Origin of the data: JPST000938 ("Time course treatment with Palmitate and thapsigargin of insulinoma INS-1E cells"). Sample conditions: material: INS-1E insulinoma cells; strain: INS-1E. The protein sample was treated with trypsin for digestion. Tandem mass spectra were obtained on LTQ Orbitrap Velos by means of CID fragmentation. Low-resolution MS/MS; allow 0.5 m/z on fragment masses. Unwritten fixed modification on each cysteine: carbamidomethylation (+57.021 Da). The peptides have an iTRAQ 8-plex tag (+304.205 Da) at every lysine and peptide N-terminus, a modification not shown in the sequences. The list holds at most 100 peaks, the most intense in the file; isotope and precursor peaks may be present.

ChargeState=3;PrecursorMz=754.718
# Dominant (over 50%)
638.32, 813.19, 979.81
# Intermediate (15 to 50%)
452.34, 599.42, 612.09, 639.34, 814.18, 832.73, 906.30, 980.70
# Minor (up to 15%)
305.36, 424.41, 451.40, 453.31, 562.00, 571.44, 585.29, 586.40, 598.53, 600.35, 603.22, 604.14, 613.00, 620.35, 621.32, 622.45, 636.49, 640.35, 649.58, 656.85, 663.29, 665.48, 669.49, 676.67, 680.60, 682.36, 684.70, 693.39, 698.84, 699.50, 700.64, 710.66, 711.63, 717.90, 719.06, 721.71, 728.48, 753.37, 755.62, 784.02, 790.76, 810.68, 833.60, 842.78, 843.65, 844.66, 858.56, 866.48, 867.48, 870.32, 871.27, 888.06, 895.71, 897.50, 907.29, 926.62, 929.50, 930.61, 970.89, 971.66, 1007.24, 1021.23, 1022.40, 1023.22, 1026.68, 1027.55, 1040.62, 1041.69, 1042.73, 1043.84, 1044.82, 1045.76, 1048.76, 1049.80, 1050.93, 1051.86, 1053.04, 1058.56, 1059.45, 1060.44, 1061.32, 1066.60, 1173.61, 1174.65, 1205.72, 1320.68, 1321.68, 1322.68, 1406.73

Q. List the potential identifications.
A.
1. FFPASADRTVIDYNGER (99%)

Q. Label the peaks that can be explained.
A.
424.41,a1
452.34,b1
453.31,b1 iso1
571.44,a2
599.42,b2
600.35,b2 iso1
612.09,y10²⁺
620.35,y5-H2O
638.32,y5
639.34,y5 iso1
669.49,y11²⁺
784.02,y14²⁺
813.19,b12²⁺
832.73,y15²⁺
866.48,y7
906.30,y16²⁺
979.81,b15²⁺
1022.40,b7-H2O
1040.62,b7
1044.82,b16²⁺
1066.60,y9
1320.68,y11-NH3
1321.68,y11-NH3 iso1

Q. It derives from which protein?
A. Protein disulfide-isomerase (P4hb, P04785, Rattus norvegicus), residues 447 to 463.

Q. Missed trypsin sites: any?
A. Cleavage did not occur after R8; the total is 1.